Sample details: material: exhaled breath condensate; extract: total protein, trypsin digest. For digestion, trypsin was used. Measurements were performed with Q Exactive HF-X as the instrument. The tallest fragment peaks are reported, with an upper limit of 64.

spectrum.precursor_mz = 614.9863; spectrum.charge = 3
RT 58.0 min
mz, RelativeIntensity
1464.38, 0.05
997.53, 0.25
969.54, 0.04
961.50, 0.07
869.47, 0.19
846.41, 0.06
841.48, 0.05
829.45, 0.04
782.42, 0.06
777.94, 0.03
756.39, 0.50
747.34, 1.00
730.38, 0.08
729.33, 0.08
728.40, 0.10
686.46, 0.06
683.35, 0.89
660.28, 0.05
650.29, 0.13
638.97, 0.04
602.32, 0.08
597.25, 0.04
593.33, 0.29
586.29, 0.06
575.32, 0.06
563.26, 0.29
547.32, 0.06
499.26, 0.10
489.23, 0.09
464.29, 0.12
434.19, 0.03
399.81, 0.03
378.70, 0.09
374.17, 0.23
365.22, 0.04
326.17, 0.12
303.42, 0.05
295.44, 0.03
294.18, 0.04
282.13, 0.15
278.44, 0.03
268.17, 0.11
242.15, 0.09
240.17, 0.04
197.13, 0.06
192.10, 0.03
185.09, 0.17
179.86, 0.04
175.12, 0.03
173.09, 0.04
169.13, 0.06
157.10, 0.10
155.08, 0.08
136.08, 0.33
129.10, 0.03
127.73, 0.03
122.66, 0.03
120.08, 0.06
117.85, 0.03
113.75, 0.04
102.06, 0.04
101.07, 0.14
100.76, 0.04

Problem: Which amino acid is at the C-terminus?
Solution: Arginine (R)

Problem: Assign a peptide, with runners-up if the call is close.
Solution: PGLPVEYLQVPSPSM[+15.9949]GR - 98%

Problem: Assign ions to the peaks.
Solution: Imm-Q (101.07), Imm-E (102.06), Imm-Y (136.08), b2 (155.08), int. PS-CO (157.10), int. PV-CO (169.13), y1 (175.12), int. PS (185.09), int. PV (197.13), a3 (240.17), int. LQ (242.15), b3 (268.17), y5^2 (282.13), int. PVE (326.17), b4 (365.22), y7^2 (374.17), b5 (464.29), int. PVEY (489.23), y5-CH4SO (499.26), y5 (563.26), b6-H2O (575.32), y6-CH4SO (586.29), b6 (593.33), int. PVEYL (602.32), y6 (650.29), y7-CH4SO (683.35), a7 (728.40), y7-H2O (729.33), int. PVEYLQ (730.38), y7 (747.34), b7 (756.39), y8-CH4SO (782.42), a8 (841.48), y8 (846.41), b8 (869.47), a9 (969.54), b9 (997.53)

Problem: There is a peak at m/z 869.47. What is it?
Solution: That peak, m/z 869.47, is b8: the first 8 residues (PGLPVEYL), charge 1+.

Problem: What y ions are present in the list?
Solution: y1, y5, y6, y7 and y8.

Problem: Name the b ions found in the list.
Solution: b2, b3, b4, b5, b6, b7, b8 and b9.

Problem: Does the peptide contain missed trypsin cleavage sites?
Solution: Missed cleavages: none.